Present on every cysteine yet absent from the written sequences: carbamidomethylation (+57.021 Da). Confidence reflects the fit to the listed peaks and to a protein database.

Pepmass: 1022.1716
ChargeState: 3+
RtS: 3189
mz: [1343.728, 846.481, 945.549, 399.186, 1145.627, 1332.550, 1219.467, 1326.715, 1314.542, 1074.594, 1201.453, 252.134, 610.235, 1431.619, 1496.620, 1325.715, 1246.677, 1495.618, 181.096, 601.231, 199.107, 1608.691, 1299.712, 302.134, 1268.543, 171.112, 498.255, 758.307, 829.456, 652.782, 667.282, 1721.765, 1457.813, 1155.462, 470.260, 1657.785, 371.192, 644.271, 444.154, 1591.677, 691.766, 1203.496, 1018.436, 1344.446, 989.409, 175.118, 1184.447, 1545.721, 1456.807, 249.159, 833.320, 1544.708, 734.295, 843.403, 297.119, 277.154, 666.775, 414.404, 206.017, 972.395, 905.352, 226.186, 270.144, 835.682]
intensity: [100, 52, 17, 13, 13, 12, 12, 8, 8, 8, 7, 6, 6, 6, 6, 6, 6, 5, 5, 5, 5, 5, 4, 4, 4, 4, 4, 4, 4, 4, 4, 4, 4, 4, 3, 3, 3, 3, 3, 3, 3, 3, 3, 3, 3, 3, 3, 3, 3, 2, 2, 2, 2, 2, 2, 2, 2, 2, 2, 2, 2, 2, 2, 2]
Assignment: EGQM[Oxidation]YHAGVDDLYLIPTAEVPVTNLFR (99%)
Mods: oxidation on M4; Monoisotopic mass: 3063.5012 Da; Explained intensity: 87%; Backbone bonds with an ion: 13 of 26; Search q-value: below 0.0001
Explained peaks:
- 175.118: y1
- 846.481: y7
- 945.549: y8
- 1074.594: y9
- 1145.627: y10
- 1246.677: y11
- 1343.728: y12
- 1456.807: y13
- 833.320: b7
- 989.409: b9
- 1219.467: b11
- 610.235: b11(2+)
- 1332.550: b12
- 666.775: b12(2+)
- 1495.618: b13
- 1608.691: b14
- 1721.765: b15
- 829.456: y7-NH3
- 1325.715: y12-H2O
- 1326.715: y12-NH3
- 297.119: b3-H2O
- 444.154: b4-H2O
- 972.395: b9-NH3
- 1155.462: b11-CH4SO
- 1201.453: b11-H2O
- 601.231: b11-H2O(2+)
- 1268.543: b12-CH4SO
- 1314.542: b12-H2O
- 1431.619: b13-CH4SO
- 1591.677: b14-NH3
- 1657.785: b15-CH4SO
- 171.112: internal PT-CO
- 181.096: internal PT-H2O
- 199.107: internal PT
- 249.159: internal LY-CO
- 252.134: internal PTA-H2O
- 270.144: internal PTA
- 277.154: internal LY
- 302.134: internal TAE
- 399.186: internal PTAE
- 498.255: internal PTAEV
- 667.282: b12(2+) iso1
- 1457.813: y13 iso1
- 1496.620: b13 iso1

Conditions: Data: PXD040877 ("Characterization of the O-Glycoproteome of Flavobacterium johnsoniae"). This sample is of Flavobacterium johnsoniae UW101 origin. Recorded for this sample: strain: UW101; extract: SDS-PAGE gel bands, trypsin digest. Proteolysis was carried out with trypsin. Recorded on Orbitrap Fusion Lumos.